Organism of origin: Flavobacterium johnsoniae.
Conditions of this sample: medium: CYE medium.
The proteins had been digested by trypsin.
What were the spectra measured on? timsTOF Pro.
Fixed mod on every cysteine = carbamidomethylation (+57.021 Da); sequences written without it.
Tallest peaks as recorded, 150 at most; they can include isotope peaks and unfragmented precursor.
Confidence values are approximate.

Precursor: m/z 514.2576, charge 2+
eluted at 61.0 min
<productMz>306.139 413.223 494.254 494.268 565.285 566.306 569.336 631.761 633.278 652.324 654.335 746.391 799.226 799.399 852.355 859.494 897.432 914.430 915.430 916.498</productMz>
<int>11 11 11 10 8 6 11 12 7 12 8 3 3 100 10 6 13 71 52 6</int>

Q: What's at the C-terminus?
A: Lysine [K].

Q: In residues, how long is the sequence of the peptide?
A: It contains 9 residues.

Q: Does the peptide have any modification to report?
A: No, none to report.

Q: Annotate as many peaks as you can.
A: y4 = 494.268, y6 = 652.324, y7 = 799.399, y8 = 914.430, y8 isotope = 915.430

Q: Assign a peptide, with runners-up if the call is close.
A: IDFSAFAEK
P(correct): 99%
Next best: none found